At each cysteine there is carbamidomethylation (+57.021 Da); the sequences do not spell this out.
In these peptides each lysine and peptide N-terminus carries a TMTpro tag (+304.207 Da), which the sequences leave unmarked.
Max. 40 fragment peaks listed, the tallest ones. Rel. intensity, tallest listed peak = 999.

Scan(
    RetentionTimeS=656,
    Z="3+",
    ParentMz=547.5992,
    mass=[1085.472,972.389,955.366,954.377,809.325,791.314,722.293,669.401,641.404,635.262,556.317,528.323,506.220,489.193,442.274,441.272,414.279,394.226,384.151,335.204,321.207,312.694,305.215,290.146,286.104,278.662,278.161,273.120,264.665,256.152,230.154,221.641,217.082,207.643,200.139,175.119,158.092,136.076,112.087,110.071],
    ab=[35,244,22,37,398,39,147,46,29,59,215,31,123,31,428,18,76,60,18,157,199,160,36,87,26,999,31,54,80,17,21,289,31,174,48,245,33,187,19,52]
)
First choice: HNLYSSESEDR (confidence 99%)
Modified residues: only the fixed ones
Calculated mass: 1639.7763 Da
Precursor mass error: -0.3 ppm
Share of listed intensity explained: 83%
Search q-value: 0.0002
From protein: Nicotinamide/nicotinic acid mononucleotide adenylyltransferase 1 (NMNAT1, Q9HAN9)
Species: Homo sapiens
Observed mass: 1639.776 Da
Order taken from the database: S8-E9
Interpreted peaks: 278.66 b2 2+, 442.27 b1, 809.33 y7, 221.64 b1 2+, 175.12 y1, 972.39 y8, 556.32 b2, 136.08 Y immonium, 335.20 b3 2+, 722.29 y6, 506.22 y4, 290.15 y2, 414.28 a1, 635.26 y5, 273.12 y2-NH3, 110.07 H immonium, 669.40 b3, 791.31 y7-H2O, 954.38 y8-H2O, 305.22 intact tag, 1085.47 y9, 158.09 y1-NH3, 489.19 y4-NH3, 217.08 int SE, 528.32 a2, 641.40 a3, 955.37 y8-NH3, 112.09 R-NH3 immonium

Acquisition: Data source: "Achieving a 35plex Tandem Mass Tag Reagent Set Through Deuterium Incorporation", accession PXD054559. The sample was taken from Homo sapiens. Sample conditions: material: cells. The enzyme used for digestion was trypsin. MS2 fragmentation method: HCD.